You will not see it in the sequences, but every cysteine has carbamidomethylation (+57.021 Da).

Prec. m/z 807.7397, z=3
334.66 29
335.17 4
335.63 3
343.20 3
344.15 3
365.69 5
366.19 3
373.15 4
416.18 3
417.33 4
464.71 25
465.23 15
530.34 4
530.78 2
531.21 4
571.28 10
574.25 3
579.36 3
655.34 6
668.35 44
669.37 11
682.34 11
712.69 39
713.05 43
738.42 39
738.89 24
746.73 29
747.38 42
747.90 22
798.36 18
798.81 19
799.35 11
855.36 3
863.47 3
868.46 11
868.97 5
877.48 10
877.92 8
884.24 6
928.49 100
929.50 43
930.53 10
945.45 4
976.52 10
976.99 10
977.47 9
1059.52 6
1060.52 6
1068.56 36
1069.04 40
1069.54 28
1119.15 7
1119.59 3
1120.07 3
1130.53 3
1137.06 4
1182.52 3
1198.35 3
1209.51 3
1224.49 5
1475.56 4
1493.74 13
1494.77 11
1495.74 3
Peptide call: LATPSPSPRPSAEAMPYPPMPAR (high)
Modifications: none
Formula: C107H169N29O31S2
Backbone bonds with an ion: 9 of 22
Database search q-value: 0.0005
From protein: Pilus assembly protein FimV (BAE27_00580, A0A1E7YR21)
Location: 133-155
Observed mass: 2420.197 Da
Marked peaks: y3 at 343.20 | y5 at 571.28 | y6 at 668.35 | y6++ at 334.66 | y7++ at 416.18 | y8 at 928.49 | y8++ at 464.71 | y9 at 1059.52 | y9++ at 530.34 | y10 at 1130.53 | y20++ at 1068.56 | y20+++ at 713.05 | y21++ at 1119.15 | y21+++ at 746.73 | b14++ at 682.34 | b15 at 1493.74 | b15++ at 747.38 | b17++ at 877.48 | b15-H2O++ at 738.42 | b17-H2O++ at 868.46 | y18++ or a10 at 976.52 | y6 M+1 at 669.37 | y8 M+1 at 929.50 | b15 M+1 at 1494.77

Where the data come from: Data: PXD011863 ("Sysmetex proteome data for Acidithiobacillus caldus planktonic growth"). The sample was obtained from Acidithiobacillus caldus. Part of a biomining project studying planktonic and mineral-attached (biofilm) cells of acidophilic bacteria during chalcopyrite bioleaching, alone or in combinations and inoculation orders. This dataset holds proteomes of planktonic Acidithiobacillus caldus cells. Recorded for this sample: material: planktonic cells. Cleaved with trypsin. The measurements were made on LTQ Orbitrap Elite. Expect fragment mass errors of up to 0.5 m/z.